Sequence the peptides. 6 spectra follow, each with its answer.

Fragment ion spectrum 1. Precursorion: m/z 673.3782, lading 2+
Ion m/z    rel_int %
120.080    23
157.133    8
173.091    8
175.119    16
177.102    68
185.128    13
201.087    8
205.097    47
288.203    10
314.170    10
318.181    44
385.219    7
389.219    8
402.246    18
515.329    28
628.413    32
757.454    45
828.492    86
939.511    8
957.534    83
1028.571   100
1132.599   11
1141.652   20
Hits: {"GFLAEAELLNLR": "99%"}
Share of listed intensity explained: 97%
Taxon: Homo sapiens
Observed mass: 1344.742 Da
Ions assigned: y9 = 1028.571; y7 = 828.492; y8 = 957.534; a2 = 177.102; b2 = 205.097; y6 = 757.454; b3 = 318.181; y5 = 628.413; y4 = 515.329; immonium F = 120.080; y10 = 1141.652; y3 = 402.246; y1 = 175.119; int. LA = 185.128; int. LAE = 314.170; y2 = 288.203; int. AE-28 = 173.091; b4 = 389.219; int. AE = 201.087; int. LA-28 = 157.133; y3-17 = 385.219

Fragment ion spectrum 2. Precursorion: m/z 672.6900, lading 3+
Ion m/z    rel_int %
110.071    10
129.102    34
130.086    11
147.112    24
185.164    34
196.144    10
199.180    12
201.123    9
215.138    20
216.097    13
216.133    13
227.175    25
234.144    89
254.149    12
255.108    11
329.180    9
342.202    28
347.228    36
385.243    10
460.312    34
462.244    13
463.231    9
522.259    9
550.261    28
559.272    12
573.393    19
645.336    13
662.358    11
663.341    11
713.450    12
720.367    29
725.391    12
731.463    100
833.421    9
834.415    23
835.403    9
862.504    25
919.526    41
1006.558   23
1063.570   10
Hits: {"QLTHSLGGGTGSGMGTLLISK with an M+1 precursor": "90%"}
Share of listed intensity explained: 81%
Observed mass: 2015.048 Da (M+1 peak)
Ions assigned: y7 = 731.463; y2 = 234.144; y9 = 919.526; y3 = 347.228; y4 = 460.312; y1-18 = 129.102; b7-17 = 720.367; b5-17 = 550.261; int. LL = 227.175; y8 = 862.504; y1 = 147.112; y10 = 1006.558; b9-17 = 834.415; int. LT = 215.138; y5 = 573.393; y2-18 = 216.133; int. GGT = 216.097; b4-18 = 462.244; int. LL-28 = 199.180; y7-18 = 713.450; b6-17 = 663.341; b6-18 = 662.358; y1-17 = 130.086; immonium H = 110.071; y11 = 1063.570; int. GTLL = 385.243; int. SL = 201.123; b4-17 = 463.231; b9-18 = 833.421

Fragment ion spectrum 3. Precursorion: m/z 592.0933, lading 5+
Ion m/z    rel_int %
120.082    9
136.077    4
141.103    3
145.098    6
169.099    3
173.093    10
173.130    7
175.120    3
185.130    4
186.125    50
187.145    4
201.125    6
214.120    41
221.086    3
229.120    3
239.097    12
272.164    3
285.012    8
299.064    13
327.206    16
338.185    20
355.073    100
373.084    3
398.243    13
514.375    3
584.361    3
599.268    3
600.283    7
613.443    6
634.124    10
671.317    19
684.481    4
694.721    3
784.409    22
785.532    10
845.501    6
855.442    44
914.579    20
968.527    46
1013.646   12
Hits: {"(ac)-LNAPVQPFEDPEHMKNVIALAFDYR": "90%"}
Share of listed intensity explained: 36%
Taxon: Homo sapiens
Observed mass: 2955.430 Da
Ions assigned: y8 = 968.527; y7 = 855.442; y6 = 784.409; y2 = 338.185; y5 = 671.317; int. NVI = 327.206; int. NVIA = 398.243; immonium F = 120.082; y4 = 600.283; immonium Y = 136.077; y1 = 175.120

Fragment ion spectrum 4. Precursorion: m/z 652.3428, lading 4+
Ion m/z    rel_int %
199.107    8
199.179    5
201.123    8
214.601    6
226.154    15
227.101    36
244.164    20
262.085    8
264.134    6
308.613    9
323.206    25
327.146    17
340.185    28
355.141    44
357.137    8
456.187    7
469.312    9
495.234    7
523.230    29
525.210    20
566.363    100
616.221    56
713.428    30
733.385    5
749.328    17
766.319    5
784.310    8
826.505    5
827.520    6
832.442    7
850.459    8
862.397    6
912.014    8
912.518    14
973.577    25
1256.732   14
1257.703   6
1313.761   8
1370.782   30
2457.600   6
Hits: {"(ac)-C(cam)PRC(cam)PAPELLGGPSVFLFPPKPK": "90%"}
Share of listed intensity explained: 61%
Taxon: Homo sapiens
Observed mass: 2605.342 Da
Ions assigned: y5 = 566.363; b4 = 616.221; y13 = 1370.782; y6 = 713.428; int. PEL = 340.185; int. PPK = 323.206; y8 = 973.577; y2 = 244.164; y2-18 = 226.154; y17^2 iso1 = 912.518; y11 = 1256.732; y4 = 469.312; b4^2 = 308.613; y17^2 = 912.014; b5^2 = 357.137; y12 = 1313.761; b6 = 784.310; y7 = 826.505; b6-18 = 766.319

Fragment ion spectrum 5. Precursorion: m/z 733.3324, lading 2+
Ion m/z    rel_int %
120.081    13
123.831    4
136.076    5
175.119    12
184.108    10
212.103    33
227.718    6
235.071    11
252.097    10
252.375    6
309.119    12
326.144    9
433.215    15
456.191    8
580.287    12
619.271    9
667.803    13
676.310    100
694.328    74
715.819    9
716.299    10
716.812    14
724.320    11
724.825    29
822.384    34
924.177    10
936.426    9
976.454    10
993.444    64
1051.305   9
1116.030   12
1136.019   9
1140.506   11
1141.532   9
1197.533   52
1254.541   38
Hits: {"NPGGFGNQGGFGNSR": "99%"}
Share of listed intensity explained: 82%
Taxon: Homo sapiens
Observed mass: 1464.650 Da
Ions assigned: y14^2 = 676.310; y7 = 694.328; y10 = 993.444; y12 = 1197.533; y13 = 1254.541; y8 = 822.384; b2 = 212.103; p-17^2 = 724.825; y4 = 433.215; immonium F = 120.081; y14-17^2 = 667.803; b4-17 = 309.119; y5 = 580.287; y1 = 175.119; y11 = 1140.506; p-18^2 = 724.320; a2 = 184.108; b3-17 = 252.097; b4 = 326.144; y9 = 936.426; y13-17^2 = 619.271; b5-17 = 456.191

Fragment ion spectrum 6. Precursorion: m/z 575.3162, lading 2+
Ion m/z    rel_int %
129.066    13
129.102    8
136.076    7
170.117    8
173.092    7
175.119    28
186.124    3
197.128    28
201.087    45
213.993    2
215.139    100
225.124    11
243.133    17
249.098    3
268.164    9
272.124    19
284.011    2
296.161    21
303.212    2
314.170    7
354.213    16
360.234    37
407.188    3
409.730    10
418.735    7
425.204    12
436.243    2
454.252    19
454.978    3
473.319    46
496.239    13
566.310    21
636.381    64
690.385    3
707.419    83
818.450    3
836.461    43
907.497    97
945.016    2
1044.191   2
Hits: {"EIAEAYLGGKV": "90%"}
Share of listed intensity explained: 77%
Taxon: Homo sapiens
Observed mass: 1148.618 Da
Ions assigned: a2 = 215.139; y9 = 907.497; y7 = 707.419; y6 = 636.381; y5 = 473.319; y8 = 836.461; y4 = 360.234; b3-18 = 296.161; p-18^2 = 566.310; y9^2 = 454.252; b2 = 243.133; y7^2 = 354.213; b5-18 = 496.239; b4-18 = 425.204; b2-18 = 225.124; y8-18^2 = 409.730; immonium Y = 136.076; y8^2 = 418.735; b3 = 314.170; y7-17 = 690.385; y8-18 = 818.450; int. GK = 186.124

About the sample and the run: The biological material was derived from Homo sapiens. Fragmentation type: HCD.